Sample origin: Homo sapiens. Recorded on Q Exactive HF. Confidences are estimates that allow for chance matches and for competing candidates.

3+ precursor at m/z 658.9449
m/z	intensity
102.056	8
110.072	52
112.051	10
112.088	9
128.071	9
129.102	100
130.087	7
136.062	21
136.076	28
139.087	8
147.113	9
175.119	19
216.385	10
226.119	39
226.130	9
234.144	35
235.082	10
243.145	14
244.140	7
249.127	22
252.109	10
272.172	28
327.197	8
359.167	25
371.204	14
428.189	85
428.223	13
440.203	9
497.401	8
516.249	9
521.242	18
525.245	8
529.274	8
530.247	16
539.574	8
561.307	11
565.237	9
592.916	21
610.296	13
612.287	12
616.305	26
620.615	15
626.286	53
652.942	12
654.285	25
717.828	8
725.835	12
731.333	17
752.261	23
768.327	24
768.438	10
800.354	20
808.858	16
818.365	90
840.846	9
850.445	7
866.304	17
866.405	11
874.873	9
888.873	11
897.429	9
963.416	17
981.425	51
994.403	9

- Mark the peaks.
  102.056 [Imm-E], 110.072 [Imm-H], 112.088 [Imm-R-17], 129.102 [y1-18], 130.087 [y1-17], 136.076 [Imm-Y], 147.113 [y1], 226.130 [b2-18], 234.144 [y2], 243.145 [internal NK], 244.140 [b2], 359.167 [b3], 371.204 [y3], 428.189 [b4-98], 428.223 [y4], 525.245 [b5-98], 529.274 [y5], 530.247 [b9-98^2+], 612.287 [y11^2+], 616.305 [y6], 626.286 [prec-98^3+], 652.942 [prec-18^3+], 654.285 [b6-98], 731.333 [y7], 752.261 [b6], 768.327 [b7-98], 800.354 [y8-18], 818.365 [y8], 866.304 [b7], 963.416 [y9-18], 981.425 [y9], 994.403 [b8]

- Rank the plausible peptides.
  RSDS[Phospho]PENKYSDSTGHSK
Certainty: almost certain, 99%

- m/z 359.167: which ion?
  The ion b3 accounts for m/z 359.167: the first 3 residues (RSD), charge 1+.